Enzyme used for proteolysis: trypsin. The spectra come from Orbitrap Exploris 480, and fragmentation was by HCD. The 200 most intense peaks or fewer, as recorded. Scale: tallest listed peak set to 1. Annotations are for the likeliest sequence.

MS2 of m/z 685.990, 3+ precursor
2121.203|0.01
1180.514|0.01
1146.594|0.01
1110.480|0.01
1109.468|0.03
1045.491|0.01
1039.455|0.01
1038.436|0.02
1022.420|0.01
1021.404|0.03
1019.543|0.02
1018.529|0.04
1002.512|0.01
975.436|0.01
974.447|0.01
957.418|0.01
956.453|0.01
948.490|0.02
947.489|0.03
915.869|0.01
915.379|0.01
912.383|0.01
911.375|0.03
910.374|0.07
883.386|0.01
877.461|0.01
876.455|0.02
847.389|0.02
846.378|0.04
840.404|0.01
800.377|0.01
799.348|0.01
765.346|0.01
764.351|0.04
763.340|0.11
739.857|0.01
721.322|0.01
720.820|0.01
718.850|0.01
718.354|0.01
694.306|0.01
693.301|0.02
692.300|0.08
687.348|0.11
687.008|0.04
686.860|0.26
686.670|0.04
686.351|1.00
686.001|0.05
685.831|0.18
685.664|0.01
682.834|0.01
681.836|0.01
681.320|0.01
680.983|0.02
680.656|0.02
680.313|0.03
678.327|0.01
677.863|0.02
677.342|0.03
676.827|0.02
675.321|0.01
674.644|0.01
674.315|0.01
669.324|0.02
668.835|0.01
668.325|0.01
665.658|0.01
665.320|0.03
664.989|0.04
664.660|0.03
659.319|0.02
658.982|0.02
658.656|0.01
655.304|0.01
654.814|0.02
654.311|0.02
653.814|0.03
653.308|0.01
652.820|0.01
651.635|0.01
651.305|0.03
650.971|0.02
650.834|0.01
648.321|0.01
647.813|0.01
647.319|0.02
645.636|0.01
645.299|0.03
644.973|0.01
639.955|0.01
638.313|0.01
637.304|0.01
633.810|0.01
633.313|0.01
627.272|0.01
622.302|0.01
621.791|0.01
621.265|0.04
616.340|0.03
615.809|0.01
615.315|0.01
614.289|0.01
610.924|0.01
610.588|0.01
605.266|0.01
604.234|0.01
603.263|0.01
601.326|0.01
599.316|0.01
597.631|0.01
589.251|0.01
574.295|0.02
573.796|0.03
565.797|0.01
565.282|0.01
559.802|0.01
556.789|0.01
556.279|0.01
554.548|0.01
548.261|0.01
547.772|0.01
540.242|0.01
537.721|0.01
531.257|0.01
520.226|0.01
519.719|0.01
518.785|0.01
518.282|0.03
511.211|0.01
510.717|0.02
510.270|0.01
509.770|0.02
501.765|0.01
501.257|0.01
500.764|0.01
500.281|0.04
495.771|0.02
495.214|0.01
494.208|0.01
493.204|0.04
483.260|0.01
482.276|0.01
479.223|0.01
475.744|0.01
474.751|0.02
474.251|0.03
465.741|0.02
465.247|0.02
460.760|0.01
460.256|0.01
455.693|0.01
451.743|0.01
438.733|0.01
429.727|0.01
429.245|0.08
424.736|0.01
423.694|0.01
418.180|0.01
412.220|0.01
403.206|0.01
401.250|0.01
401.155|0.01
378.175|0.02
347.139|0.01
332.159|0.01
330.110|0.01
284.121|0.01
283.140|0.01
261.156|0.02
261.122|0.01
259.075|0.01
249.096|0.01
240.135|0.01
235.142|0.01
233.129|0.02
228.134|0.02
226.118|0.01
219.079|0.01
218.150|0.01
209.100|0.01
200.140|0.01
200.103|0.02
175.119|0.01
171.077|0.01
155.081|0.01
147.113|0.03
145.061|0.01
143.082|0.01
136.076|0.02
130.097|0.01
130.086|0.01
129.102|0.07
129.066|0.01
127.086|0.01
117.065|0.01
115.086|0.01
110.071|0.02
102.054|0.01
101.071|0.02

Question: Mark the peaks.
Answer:
147.113	y1
218.150	y2
378.175	y3
493.204	y4
621.265	y5
692.300	y6
763.340	y7
910.374	y8
455.693	y8^2
1038.436	y9
519.719	y9^2
1109.468	y10
1180.514	y11
720.820	y13^2
956.453	y17^2
145.061	b2
401.250	b4
616.340	b6
876.455	b8
438.733	b8^2
947.489	b9
474.251	b9^2
1018.529	b10
509.770	b10^2
1146.594	b11
573.796	b11^2
647.319	b12^2
682.834	b13^2
718.354	b14^2
129.102	y1-H2O
130.086	y1-NH3
200.140	y2-H2O
604.234	y5-NH3
846.378	y8-CH4SO
423.694	y8-CH4SO^2
1021.404	y9-NH3
510.717	y9-H2O^2
511.211	y9-NH3^2
599.316	b6-NH3
429.727	b8-H2O^2
465.247	b9-H2O^2
465.741	b9-NH3^2
500.764	b10-H2O^2
501.257	b10-NH3^2
565.282	b11-NH3^2
638.313	b12-H2O^2
674.315	b13-NH3^2
117.065	a2
664.660	parent-CH4SO^3
680.313	parent-NH3^3
115.086	internal AA-CO
143.082	internal AA
200.103	internal AQ
219.079	internal M[Oxidation]A
233.129	internal PY-CO
261.122	internal PY
332.159	internal PYA
347.139	internal AQM[Oxidation]
531.257	internal PYAAQ
101.071	imm Q
136.076	imm Y
474.751	b9^2 isotope
494.208	y4 isotope
495.214	y4 2nd isotope
510.270	b10^2 isotope
574.295	b11^2 isotope
664.989	parent-CH4SO^3 isotope
665.320	parent-CH4SO^3 2nd isotope
665.658	parent-CH4SO^3 3rd isotope
693.301	y6 isotope
694.306	y6 2nd isotope
718.850	b14^2 isotope
721.322	y13^2 isotope
847.389	y8-CH4SO isotope
877.461	b8 isotope
911.375	y8 isotope
912.383	y8 2nd isotope
948.490	b9 isotope
1110.480	y10 isotope

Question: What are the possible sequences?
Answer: GSKKNTPYAAQM[Oxidation]AAQDC[Carbamidomethyl]AK
P(correct): 99%
Other possibilities: none found

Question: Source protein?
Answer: Small ribosomal subunit protein uS11 (rpsK, Q8A4A0, Bacteroides thetaiotaomicron), residues 54 to 72 (other genes whose proteins hold it: 2).